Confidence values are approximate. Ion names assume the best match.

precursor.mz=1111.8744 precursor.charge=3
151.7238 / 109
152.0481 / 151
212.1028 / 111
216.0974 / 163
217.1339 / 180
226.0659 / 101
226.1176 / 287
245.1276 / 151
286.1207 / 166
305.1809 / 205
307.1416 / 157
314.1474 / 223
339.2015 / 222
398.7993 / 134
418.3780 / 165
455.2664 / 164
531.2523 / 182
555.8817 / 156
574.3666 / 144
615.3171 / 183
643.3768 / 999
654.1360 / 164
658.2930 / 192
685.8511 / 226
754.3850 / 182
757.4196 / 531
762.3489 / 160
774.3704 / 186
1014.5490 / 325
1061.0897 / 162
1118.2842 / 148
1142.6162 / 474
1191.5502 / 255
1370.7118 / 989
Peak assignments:
y3+	305.1809
y6+	643.3768
y7+	757.4196
y10+	1014.5490
y12+	1142.6162
y14+	1370.7118
y14++	685.8511
b8+	762.3489
b12+	1191.5502
b7-NH3+	658.2930
internal-NP	212.1028
internal-NT	216.0974
internal-PF-CO	217.1339
internal-QP	226.1176
internal-PF	245.1276
internal-PMG	286.1207
internal-QAGG	314.1474
internal-PQL	339.2015
internal-PFSQA	531.2523
Call: MGITGNTSPFGQPFSQAGGQPMGATGVNPQLASK 0.60

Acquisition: Species sampled: Homo sapiens. Sample conditions: strain: HEK-293; material: cells; method: Q Exactive shotgun LC-MS/MS. The protease used was trypsin. Which fragmentation method? HCD.